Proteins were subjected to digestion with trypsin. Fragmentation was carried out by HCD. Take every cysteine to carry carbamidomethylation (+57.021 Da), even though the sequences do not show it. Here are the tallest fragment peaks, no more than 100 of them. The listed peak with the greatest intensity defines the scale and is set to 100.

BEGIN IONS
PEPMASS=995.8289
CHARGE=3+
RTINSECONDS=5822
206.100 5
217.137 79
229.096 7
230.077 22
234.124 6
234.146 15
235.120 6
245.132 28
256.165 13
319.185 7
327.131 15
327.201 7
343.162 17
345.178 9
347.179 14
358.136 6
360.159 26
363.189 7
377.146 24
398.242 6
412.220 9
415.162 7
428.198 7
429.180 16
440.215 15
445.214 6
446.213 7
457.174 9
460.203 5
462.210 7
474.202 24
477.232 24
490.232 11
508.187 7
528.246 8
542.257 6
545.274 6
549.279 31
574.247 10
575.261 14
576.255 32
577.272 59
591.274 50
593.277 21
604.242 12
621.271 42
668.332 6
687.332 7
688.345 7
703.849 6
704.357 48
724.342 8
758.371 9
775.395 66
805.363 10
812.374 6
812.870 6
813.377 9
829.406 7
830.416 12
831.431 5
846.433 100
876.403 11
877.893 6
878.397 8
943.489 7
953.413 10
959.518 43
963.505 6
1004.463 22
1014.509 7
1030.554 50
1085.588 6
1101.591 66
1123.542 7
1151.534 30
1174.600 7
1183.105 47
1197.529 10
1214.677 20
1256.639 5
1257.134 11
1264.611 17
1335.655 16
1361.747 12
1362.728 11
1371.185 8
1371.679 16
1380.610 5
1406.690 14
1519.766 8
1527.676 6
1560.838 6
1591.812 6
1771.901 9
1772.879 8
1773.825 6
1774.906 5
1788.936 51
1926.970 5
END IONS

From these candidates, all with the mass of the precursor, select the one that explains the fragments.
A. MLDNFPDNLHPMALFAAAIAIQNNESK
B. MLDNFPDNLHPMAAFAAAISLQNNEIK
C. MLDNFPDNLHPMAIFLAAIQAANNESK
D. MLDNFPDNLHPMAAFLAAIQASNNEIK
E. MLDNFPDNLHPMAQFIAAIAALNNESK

Answer: E
Number of matched b and y ions: 17 for A, 12 for B, 17 for C, 14 for D and 24 for E.

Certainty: 0.99
Peak labels: {"y8": 846.43, "a2": 217.14, "y11": 1101.59, "y7": 775.40, "int PDNLH": 577.27, "y17": 1788.94, "y5": 591.27, "y10": 1030.55, "y6": 704.36, "y22^2+": 1183.11, "y9": 959.52, "b5": 621.27, "b2": 245.13, "b3": 360.16, "int DNF": 377.15, "b4": 474.20, "y4": 477.23, "int DN": 230.08, "a5": 593.28, "y12": 1214.68, "int LDN": 343.16, "y25^2+ isotope": 1371.68, "int PDNL": 440.22, "int PDN": 327.13, "y2": 234.15, "int IAA": 256.17, "b5-NH3": 604.24, "y13": 1361.75, "y23^2+ isotope": 1257.13, "int LDNF": 490.23, "b10": 1197.53, "y5-NH3": 574.25, "b14^2+ isotope": 813.38, "y3-H2O": 345.18, "y17-NH3": 1771.90, "y7-NH3": 758.37, "b4-NH3": 457.17, "y25^2+": 1371.19, "b15-NH3^2+ isotope": 878.40, "int AAIA": 327.20, "int PMAQFI": 688.35, "int NN": 229.10, "y6-NH3": 687.33, "y22-NH3^2+": 1174.60, "y3": 363.19, "int PMAQ": 428.20, "y8-NH3": 829.41, "y18^2+": 963.51, "b15-NH3^2+": 877.89, "y15": 1560.84, "b14^2+": 812.87, "int HP": 235.12, "int NNE": 358.14, "y4-NH3": 460.20, "y23^2+": 1256.64}